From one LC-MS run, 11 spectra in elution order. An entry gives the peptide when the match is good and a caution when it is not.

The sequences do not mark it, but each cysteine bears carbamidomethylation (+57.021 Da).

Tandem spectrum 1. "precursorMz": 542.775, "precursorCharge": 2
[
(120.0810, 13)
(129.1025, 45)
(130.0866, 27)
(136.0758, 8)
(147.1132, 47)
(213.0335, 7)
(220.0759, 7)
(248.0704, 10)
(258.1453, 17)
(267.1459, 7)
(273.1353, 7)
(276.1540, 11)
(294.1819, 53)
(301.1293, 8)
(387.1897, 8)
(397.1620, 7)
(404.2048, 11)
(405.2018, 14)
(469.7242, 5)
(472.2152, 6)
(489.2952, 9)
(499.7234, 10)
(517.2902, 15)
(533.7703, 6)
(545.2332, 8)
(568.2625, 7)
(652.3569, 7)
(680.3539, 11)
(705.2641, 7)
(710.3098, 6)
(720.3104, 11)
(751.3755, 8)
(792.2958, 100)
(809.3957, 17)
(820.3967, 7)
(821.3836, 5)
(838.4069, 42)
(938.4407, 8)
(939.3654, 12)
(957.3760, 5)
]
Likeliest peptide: KYKMEEEK 0.25; else FNRVEYEK 0.10; else none of these 0.65
Ions assigned, assuming the first: y1 = 147.1132 | y2 = 276.1540 | y3 = 405.2018 | b5 = 680.3539 | b6 = 809.3957 | b7 = 938.4407 | b7²⁺ = 469.7242 | y1-H2O = 129.1025 | y1-NH3 = 130.0866 | y2-H2O = 258.1453 | y3-H2O = 387.1897 | a5 = 652.3569 | precursor-H2O²⁺ = 533.7703 | imm Y = 136.0758

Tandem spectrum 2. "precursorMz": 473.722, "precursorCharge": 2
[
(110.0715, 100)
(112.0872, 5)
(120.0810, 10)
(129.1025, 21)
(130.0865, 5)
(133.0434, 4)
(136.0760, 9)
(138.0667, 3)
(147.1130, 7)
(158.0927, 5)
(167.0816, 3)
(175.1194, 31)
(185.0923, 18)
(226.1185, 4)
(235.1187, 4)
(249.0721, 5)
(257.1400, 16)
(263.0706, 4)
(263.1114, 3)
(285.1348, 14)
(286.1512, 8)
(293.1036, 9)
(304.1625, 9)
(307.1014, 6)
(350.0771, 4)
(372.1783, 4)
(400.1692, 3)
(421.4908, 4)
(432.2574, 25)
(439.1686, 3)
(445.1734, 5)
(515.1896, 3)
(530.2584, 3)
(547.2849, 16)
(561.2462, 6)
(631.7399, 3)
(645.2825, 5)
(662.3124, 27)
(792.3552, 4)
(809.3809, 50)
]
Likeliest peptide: no reliable match

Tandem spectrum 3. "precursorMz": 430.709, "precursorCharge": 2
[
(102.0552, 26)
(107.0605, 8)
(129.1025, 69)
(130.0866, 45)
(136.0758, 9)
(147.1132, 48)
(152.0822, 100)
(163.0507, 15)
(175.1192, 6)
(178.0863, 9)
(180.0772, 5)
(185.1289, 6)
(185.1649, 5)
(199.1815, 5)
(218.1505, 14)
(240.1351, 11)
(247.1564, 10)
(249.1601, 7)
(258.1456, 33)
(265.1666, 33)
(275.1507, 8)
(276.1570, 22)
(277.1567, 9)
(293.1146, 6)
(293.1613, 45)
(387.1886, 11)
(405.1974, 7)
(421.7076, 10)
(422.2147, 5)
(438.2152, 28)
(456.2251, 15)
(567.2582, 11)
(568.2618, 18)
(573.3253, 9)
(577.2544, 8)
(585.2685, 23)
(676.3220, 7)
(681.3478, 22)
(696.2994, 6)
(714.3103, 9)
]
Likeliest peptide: SPDREEK 0.70; else SPRDEEK 0.15; else none of these 0.15
Ions assigned, assuming the first: y1 = 147.1132 | y2 = 276.1570 | y3 = 405.1974 | y5 = 676.3220 | y6²⁺ = 387.1886 | b4 = 456.2251 | b5 = 585.2685 | b6 = 714.3103 | y1-H2O = 129.1025 | y1-NH3 = 130.0866 | y2-H2O = 258.1456 | b4-H2O = 438.2152 | b5-H2O = 567.2582 | b6-H2O = 696.2994 | precursor-H2O²⁺ = 421.7076 | imm E = 102.0552

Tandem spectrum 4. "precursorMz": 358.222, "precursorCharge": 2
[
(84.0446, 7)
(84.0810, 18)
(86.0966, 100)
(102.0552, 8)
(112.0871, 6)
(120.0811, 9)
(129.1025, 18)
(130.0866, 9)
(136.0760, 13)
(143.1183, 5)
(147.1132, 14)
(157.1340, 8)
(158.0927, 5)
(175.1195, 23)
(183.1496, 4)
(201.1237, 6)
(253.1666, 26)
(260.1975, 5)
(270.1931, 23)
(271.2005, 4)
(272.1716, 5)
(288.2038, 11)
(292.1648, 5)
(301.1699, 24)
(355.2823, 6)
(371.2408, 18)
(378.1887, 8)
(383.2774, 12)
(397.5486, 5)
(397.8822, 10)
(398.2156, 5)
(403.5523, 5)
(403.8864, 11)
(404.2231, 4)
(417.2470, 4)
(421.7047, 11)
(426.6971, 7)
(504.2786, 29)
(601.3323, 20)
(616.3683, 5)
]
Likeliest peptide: unassigned

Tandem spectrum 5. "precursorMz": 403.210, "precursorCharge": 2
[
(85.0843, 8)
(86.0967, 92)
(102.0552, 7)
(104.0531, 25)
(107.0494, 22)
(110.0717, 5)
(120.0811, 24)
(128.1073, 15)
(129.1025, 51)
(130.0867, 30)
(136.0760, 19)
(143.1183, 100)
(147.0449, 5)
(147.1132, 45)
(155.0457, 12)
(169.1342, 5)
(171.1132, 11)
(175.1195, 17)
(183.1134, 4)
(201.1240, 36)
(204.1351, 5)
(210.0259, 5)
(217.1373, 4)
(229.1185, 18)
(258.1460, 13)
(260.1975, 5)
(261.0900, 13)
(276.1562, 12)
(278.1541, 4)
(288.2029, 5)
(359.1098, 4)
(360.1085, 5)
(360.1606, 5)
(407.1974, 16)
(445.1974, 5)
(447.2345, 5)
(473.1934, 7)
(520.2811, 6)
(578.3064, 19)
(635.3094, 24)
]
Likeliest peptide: GIDIMEK 0.95
Calculated mass: 804.4051 Da; Share of listed intensity explained: 71%; Order not shown by the fragments: G1-I2
Ions assigned: y1 = 147.1132 | y2 = 276.1562 | y3 = 407.1974 | y4 = 520.2811 | y5 = 635.3094 | b2 = 171.1132 | y1-H2O = 129.1025 | y1-NH3 = 130.0867 | a2 = 143.1183 | a3 = 258.1460 | internal ID-CO = 201.1240 | internal ID = 229.1185 | internal ME = 261.0900 | internal DIM = 360.1606 | imm L/I = 86.0967 | imm E = 102.0552 | imm M = 104.0531

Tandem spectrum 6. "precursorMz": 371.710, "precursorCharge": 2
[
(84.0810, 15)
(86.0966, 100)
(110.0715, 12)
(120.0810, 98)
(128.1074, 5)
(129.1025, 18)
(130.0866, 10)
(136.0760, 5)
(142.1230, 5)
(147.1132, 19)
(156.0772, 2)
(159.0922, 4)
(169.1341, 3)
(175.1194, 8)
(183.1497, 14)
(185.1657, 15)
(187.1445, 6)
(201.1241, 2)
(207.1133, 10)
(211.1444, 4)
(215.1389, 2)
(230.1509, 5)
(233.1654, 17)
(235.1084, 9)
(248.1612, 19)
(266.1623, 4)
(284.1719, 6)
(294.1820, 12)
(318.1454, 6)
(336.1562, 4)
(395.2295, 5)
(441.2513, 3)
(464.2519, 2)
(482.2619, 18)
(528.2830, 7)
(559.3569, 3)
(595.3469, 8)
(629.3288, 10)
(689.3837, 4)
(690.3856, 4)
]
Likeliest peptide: unidentified

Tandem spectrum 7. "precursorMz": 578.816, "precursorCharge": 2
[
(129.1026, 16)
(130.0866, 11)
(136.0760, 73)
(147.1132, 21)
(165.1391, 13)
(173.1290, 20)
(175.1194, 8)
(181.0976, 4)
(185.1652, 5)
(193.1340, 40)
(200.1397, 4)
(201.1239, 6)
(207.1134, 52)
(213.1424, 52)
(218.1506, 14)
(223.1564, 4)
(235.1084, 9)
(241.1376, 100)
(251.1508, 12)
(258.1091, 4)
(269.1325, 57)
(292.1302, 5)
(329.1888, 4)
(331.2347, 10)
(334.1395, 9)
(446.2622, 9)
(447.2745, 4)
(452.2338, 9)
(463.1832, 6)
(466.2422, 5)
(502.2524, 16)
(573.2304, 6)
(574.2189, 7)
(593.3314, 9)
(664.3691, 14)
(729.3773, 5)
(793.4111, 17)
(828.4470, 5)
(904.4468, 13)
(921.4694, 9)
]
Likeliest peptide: SLQVNLPEEK 0.90
Calculated mass: 1155.6136 Da; Share of listed intensity explained: 15%; Order not shown by the fragments: S1-L2, N5-L6, P7-E9
Ions assigned: y1 = 147.1132 | y4 = 502.2524 | y6 = 729.3773 | y7 = 828.4470 | b2 = 201.1239 | y1-H2O = 129.1026 | y1-NH3 = 130.0866 | a2 = 173.1290
Probably co-isolated: AYQEAFDIAK/2 at m/z 578.29, with y2 = 218.1506 | b2 = 235.1084 | y3 = 331.2347 | y4 = 446.2622 | y5 = 593.3314 | y6 = 664.3691 | y7 = 793.4111 | y8 = 921.4694

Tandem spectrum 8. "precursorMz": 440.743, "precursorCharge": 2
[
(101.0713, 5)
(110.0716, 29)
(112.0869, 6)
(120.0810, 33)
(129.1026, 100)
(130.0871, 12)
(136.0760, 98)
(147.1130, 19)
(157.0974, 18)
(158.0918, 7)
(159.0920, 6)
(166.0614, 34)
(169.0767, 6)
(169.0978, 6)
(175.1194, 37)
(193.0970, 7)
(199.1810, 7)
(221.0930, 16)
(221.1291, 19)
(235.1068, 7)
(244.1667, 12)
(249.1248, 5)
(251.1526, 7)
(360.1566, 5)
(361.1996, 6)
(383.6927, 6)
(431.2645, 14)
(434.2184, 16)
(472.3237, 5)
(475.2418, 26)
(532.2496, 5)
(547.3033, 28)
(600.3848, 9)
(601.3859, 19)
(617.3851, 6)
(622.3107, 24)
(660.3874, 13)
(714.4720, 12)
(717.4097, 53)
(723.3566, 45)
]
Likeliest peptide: YGLLQMR 0.90
Calculated mass: 879.4637 Da; Share of listed intensity explained: 36%; Order not shown by the fragments: Q5-M6
Ions assigned: y1 = 175.1194 | y3 = 434.2184 | y4 = 547.3033 | y5 = 660.3874 | y6 = 717.4097 | b2 = 221.0930 | y1-NH3 = 158.0918 | a2 = 193.0970 | imm Q = 101.0713 | imm R-NH3 = 112.0869 | imm Y = 136.0760

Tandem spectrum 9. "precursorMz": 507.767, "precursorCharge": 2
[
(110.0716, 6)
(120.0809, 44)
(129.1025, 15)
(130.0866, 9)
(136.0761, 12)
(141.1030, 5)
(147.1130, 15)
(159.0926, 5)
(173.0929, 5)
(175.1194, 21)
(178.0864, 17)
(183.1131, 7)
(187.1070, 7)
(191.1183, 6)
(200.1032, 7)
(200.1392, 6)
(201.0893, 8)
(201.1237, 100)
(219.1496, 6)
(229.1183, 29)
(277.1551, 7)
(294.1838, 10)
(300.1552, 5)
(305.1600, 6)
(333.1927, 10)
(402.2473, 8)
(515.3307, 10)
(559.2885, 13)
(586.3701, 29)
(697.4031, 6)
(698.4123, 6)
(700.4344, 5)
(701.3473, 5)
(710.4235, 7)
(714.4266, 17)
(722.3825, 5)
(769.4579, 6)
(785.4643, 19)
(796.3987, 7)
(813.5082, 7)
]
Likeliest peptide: DIQVPEWK 0.70; else none of these 0.30
Ions assigned: y1 = 147.1130 | y2 = 333.1927 | y4 = 559.2885 | b2 = 229.1183 | y1-H2O = 129.1025 | y1-NH3 = 130.0866 | a2 = 201.1237 | imm W = 159.0926
Probably co-isolated: DLAQALINR/2 at m/z 507.29, with y1 = 175.1194 | b3 = 300.1552 | y3 = 402.2473 | y4 = 515.3307 | y5 = 586.3701 | y6 = 714.4266 | y7 = 785.4643

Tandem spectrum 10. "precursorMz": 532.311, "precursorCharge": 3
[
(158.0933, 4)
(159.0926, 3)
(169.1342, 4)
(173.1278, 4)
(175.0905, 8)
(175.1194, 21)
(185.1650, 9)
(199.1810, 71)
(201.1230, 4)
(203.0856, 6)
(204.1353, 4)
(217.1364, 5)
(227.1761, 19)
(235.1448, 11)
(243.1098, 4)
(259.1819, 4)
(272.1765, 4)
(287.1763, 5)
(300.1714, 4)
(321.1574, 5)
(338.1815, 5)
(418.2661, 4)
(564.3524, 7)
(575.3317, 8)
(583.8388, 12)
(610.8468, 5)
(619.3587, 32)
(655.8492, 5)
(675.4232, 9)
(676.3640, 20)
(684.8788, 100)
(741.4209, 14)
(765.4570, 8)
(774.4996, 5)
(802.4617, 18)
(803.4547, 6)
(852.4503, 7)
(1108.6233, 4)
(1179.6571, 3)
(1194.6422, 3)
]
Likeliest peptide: none found

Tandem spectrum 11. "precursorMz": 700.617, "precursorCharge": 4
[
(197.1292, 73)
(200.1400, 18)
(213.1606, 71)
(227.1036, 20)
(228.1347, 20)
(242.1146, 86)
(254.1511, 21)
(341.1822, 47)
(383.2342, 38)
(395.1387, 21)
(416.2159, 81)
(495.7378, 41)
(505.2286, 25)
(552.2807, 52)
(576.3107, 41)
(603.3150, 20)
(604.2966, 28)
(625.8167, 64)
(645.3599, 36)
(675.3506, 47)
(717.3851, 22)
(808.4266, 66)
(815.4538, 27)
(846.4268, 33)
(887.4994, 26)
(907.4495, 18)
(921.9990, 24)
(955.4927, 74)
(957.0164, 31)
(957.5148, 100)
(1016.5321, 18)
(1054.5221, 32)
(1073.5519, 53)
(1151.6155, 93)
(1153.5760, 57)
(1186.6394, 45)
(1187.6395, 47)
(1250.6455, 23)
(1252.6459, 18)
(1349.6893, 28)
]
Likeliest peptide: ADLPVGENLQDHLFVPVFYTKPGDK 0.90
Calculated mass: 2798.4279 Da; Share of listed intensity explained: 27%; Order not shown by the fragments: A1-L3, P4-V15, P16-V17, T20-K21, P22-K25
Ions assigned: y4 = 416.2159 | y6 = 645.3599 | y7 = 808.4266 | y8 = 955.4927 | y10 = 1151.6155 | y10²⁺ = 576.3107 | y22²⁺ = 1250.6455 | y14-H2O²⁺ = 815.4538 | internal PVG = 254.1511
Probably co-isolated: LVLGGLEIVGDDAK/2 at m/z 699.90, with b2 = 213.1606 | y5 = 505.2286 | y6 = 604.2966 | y7 = 717.3851 | y8 = 846.4268 | y10 = 1016.5321 | y11 = 1073.5519 | y12 = 1186.6394

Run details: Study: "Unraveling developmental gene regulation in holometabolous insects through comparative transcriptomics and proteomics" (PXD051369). Species sampled: Bombyx mori. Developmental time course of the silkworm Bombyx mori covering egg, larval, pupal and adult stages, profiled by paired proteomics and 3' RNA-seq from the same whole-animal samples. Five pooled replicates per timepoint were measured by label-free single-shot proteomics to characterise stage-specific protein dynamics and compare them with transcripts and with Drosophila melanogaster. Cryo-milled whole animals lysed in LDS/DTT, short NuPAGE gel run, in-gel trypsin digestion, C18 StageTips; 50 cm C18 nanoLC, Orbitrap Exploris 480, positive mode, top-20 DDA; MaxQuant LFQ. The sample: material: whole animal; time: pupa, day 3 post-pupation; stage: pupa. Enzyme: trypsin. Fragmentation was carried out by HCD, with Orbitrap Exploris 480 as the instrument.